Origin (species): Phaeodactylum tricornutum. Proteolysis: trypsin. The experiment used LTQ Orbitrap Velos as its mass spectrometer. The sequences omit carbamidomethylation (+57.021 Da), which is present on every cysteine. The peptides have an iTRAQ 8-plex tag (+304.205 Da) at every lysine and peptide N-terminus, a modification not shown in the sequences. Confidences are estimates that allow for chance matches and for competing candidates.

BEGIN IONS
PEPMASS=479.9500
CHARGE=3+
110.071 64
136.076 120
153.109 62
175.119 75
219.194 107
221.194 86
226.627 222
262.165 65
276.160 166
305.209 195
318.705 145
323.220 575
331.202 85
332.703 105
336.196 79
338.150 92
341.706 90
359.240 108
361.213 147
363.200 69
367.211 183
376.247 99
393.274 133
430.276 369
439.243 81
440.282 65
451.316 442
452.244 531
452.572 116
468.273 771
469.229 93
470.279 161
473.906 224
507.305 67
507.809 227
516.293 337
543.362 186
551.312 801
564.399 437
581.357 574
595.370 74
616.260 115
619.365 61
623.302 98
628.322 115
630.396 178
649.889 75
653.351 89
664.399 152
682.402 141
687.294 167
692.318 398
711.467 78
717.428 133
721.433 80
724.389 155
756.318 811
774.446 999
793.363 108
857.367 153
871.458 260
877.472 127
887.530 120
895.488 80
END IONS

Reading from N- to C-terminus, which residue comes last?
It is arginine (R).

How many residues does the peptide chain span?
Peptide length = 11 residues.

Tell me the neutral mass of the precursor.
Computed: 1436.828 Da. Method: (m/z − 1.00728) × 3.

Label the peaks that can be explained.
y1	175.119
y3	359.240
y4	430.276
y5	543.362
y6	630.396
y7	717.428
y8	774.446
y9	887.530
b1	452.244
b2	551.312
b3	664.399
b4	721.433
b6	895.488
b6-H2O	877.472

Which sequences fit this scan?
#1 M(+15.99)VLGSSLAIAR [high, 99%]